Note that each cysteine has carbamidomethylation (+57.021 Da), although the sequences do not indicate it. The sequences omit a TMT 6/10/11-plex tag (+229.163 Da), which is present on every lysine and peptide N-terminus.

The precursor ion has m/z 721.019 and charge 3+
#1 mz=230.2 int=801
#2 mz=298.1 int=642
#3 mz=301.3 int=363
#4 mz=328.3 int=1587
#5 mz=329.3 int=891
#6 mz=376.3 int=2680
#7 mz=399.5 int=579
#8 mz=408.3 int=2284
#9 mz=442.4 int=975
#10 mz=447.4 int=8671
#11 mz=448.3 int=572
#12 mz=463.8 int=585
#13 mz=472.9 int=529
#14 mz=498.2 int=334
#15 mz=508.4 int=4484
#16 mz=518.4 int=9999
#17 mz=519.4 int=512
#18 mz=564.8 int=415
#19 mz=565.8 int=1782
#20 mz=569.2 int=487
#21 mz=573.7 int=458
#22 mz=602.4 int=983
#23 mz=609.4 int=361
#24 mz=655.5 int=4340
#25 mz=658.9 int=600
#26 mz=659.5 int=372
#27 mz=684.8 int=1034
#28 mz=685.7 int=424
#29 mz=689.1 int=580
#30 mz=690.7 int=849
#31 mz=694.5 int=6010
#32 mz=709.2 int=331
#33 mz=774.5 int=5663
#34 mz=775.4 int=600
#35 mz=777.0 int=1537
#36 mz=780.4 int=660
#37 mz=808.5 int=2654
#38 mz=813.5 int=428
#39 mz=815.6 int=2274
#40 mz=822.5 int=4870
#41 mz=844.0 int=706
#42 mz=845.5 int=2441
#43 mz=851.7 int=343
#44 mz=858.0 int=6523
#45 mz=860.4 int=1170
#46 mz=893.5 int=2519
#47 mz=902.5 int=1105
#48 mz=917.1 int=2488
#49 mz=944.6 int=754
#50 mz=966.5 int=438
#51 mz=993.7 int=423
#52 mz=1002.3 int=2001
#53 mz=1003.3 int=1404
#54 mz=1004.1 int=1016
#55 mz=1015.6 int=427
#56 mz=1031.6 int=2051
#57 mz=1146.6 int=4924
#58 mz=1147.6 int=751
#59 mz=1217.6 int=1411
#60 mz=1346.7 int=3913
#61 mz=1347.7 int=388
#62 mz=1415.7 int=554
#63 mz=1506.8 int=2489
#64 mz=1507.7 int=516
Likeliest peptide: VLCGDAGEDAECHAAK (high, 99%)
Chemical formula: C83[13C]8H147N23[15N]2O31S2; Theoretical neutral mass: 2160.0345 Da; Explained intensity: 83%; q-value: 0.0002
Explained peaks: a1+ 301.3, y4++ 328.3, y1+ 376.3, y5++ 408.3, b2+ 442.4, y2+ 447.4, y2+ iso1 448.3, y6++ 472.9, y7++ 508.4, y3+ 518.4, y3+ iso1 519.4, b9-H2O++ 564.8, y8++ 565.8, b3+ 602.4, b10++ 609.4, y4+ 655.5, y10++ 658.9, b4+ 659.5, y11++ 694.5, b5+ 774.5, b5+ iso1 775.4, y13++ 780.4, b13-H2O++ 813.5, y5+ 815.6, b13++ 822.5, b6+ 845.5, b14++ 858.0, y14++ 860.4, b15++ 893.5, b7+ 902.5, y15++ 917.1, y6+ 944.6, y7+ 1015.6, b8+ 1031.6, b9+ 1146.6, b9+ iso1 1147.6, b10+ 1217.6, b11+ 1346.7, b11+ iso1 1347.7, b12+ 1506.8, b12+ iso1 1507.7

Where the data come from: The biological source of the sample is Homo sapiens. Sample details: run type: fraction series; strain: Jurkat; material: cells; health: T-cell acute lymphoblastic leukemia cell line; time: 4 hours; tmt channels: vehicle (DMSO) x3, ALV1 1 µM, ALV2 1 µM; fraction: 22. For digestion, trypsin was used. The fragmentation method was CID, and the measurements were made on Orbitrap Fusion Lumos. Fragment masses are of low resolution, good to about 0.5 m/z.